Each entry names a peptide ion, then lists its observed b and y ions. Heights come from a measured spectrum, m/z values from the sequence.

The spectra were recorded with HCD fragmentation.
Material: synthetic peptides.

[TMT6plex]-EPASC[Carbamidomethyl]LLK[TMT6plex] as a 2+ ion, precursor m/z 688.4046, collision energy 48
mz=359.21 abundance=100 id=b1 | mz=376.28 abundance=66 id=y1 | mz=456.27 abundance=17 id=b2 | mz=489.36 abundance=31 id=y2 | mz=527.30 abundance=14 id=b3 | mz=602.44 abundance=12 id=y3 | mz=614.33 abundance=15 id=b4 | mz=762.47 abundance=7 id=y4 | mz=774.37 abundance=10 id=b5 | mz=849.51 abundance=7 id=y5 |
mz=887.45 abundance=2 id=b6 | mz=920.54 abundance=4 id=y6 | mz=1017.60 abundance=7 id=y7

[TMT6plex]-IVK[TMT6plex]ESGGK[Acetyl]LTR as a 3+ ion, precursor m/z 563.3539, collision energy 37
mz=175.12 abundance=52 id=y1 | mz=276.17 abundance=6 id=y2 | mz=343.25 abundance=34 id=b1 | mz=389.25 abundance=2 id=y3 | mz=400.29 abundance=11 id=b3 2+ | mz=442.32 abundance=14 id=b2 | mz=464.82 abundance=21 id=b4 2+ | mz=508.33 abundance=12 id=b5 2+ | mz=536.84 abundance=8 id=b6 2+ | mz=559.36 abundance=2 id=y4 |
mz=565.35 abundance=19 id=b7 2+ | mz=616.38 abundance=4 id=y5 | mz=623.87 abundance=24 id=y9 2+ | mz=650.41 abundance=100 id=b8 2+ | mz=673.40 abundance=76 id=y6 | mz=706.95 abundance=29 id=b9 2+ | mz=757.47 abundance=29 id=b10 2+ | mz=760.43 abundance=26 id=y7 | mz=889.47 abundance=13 id=y8

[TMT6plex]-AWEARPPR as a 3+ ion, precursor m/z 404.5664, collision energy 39
mz=175.12 abundance=100 id=y1 | mz=185.12 abundance=12 id=y3 2+ | mz=263.17 abundance=3 id=y4 2+ | mz=272.17 abundance=36 id=y2 | mz=298.68 abundance=52 id=y5 2+ | mz=301.21 abundance=92 id=b1 | mz=363.21 abundance=4 id=y6 2+ | mz=369.22 abundance=94 id=y3 | mz=422.24 abundance=13 id=b5 2+ | mz=456.25 abundance=10 id=y7 2+ |
mz=470.76 abundance=3 id=b6 2+ | mz=487.29 abundance=49 id=b2 | mz=596.36 abundance=2 id=y5 | mz=616.33 abundance=42 id=b3 | mz=687.37 abundance=9 id=b4 | mz=725.41 abundance=3 id=y6 | mz=911.48 abundance=2 id=y7